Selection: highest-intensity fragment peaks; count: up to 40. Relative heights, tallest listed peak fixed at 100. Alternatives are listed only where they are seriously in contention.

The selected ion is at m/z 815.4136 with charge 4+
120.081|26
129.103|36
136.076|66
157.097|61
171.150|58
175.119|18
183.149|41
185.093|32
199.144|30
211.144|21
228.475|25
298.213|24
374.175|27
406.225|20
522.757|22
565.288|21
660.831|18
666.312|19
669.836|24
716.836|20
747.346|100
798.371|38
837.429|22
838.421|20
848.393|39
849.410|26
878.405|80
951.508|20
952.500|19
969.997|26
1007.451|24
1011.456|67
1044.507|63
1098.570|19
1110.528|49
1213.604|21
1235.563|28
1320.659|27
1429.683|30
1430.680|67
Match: SPPSQSVQLNDSLSKELQPIVYTPEDCRK (probable, 90%)
Molecular formula: C140H228N38O49S
Precursor error: +0.5 ppm
Intensity explained: 50%
Bonds covered: 8 of 28
Measured neutral mass: 3257.625 Da
Order not shown by the fragments: S1-P2, P3-E16, L17-Q18, P19-I20, P24-D26, C27-K29
Peak labels: 129.103 y1-H2O, 136.076 Imm-Y, 157.097 a2, 183.149 PI-CO internal, 185.093 b2, 211.144 PI internal, 374.175 y6(2+), 406.225 y3, 660.831 y11(2+), 666.312 b7-NH3, 747.346 y6, 837.429 y14-NH3(2+), 848.393 y7, 849.410 b16(2+), 969.997 b18(2+), 1011.456 y8, 1110.528 y9, 1320.659 y11

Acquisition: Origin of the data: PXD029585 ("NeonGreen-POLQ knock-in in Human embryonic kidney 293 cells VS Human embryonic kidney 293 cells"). Origin (species): Homo sapiens. The protein sample was treated with trypsin for digestion. MS instrument: Orbitrap Exploris 480 | fragmentation: HCD.